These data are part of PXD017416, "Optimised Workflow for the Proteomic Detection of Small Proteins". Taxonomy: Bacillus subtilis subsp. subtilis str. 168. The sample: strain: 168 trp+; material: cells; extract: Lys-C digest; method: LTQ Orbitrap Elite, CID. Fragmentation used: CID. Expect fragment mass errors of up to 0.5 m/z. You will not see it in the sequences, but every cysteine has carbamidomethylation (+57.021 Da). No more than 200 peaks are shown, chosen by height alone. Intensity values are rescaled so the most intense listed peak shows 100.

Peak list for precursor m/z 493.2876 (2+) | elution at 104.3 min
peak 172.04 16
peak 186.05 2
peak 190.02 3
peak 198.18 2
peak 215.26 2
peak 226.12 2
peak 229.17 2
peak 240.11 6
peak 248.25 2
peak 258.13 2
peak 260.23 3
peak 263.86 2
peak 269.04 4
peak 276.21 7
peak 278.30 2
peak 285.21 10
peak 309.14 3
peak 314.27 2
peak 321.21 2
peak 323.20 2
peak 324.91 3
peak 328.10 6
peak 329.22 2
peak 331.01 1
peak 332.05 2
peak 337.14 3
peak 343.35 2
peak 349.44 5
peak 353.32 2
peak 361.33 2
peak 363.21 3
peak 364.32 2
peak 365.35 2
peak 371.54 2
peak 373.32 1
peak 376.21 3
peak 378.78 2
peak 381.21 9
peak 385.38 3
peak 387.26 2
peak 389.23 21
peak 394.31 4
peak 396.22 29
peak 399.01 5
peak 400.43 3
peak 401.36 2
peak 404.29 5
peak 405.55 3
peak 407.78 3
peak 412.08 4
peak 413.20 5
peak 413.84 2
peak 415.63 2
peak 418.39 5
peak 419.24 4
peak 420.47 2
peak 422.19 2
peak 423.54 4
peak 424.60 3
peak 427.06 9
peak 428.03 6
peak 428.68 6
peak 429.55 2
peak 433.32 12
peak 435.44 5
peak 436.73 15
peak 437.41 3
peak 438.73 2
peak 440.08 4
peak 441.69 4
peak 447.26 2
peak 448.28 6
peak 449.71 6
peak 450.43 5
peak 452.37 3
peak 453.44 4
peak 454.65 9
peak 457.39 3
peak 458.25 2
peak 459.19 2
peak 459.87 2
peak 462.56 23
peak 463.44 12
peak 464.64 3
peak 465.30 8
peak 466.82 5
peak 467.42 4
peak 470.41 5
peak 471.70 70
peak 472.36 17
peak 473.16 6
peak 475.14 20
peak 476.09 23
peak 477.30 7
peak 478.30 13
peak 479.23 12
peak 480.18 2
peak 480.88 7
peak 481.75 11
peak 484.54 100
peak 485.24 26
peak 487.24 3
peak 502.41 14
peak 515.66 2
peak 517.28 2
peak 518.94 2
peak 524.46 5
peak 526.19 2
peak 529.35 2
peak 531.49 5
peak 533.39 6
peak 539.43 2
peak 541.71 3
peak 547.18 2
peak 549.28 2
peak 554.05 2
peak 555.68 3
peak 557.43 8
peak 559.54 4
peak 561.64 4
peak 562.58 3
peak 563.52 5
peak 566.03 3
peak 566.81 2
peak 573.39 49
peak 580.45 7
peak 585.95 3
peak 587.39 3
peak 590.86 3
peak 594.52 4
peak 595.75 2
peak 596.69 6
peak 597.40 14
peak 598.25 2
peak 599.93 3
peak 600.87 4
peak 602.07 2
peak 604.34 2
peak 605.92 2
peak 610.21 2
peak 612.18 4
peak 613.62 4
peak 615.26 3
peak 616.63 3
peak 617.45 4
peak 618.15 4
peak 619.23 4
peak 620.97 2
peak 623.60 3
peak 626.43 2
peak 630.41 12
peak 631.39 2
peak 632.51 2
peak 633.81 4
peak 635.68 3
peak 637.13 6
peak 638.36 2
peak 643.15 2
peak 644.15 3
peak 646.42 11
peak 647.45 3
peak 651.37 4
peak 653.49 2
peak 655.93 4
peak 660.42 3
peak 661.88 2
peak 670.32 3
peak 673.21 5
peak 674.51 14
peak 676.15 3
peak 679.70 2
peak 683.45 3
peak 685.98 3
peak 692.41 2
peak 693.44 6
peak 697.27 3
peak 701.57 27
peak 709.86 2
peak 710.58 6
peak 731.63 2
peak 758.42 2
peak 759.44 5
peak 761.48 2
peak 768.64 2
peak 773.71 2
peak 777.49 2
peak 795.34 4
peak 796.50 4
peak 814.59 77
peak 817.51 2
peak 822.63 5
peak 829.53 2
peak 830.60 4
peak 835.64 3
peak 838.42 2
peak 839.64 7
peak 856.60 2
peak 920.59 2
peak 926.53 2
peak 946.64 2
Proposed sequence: [Carbamyl]-QLQALLEK, 0.90
Modifications: carbamylation on the N-terminus
Monoisotopic mass: 984.5604 Da
Error: +0.3 ppm
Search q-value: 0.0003
Source protein: Uncharacterized protein YtxK (ytxK, P37876)
Position in protein: 57-64
Protein's organism: Bacillus subtilis
Observed mass: 984.561 Da
Order not fixed by the main ion series: E7-K8
Marked peaks: b1 = 172.04 | y2 = 276.21 | b2 = 285.21 | y3 = 389.23 | b3-NH3 = 396.22 | parent-H2O^2 = 484.54 | y4 = 502.41 | y5 = 573.39 | b5 = 597.40 | b5 isotope = 598.25 | y6-H2O = 683.45 | b6-NH3 = 693.44 | y6 = 701.57 | y7 = 814.59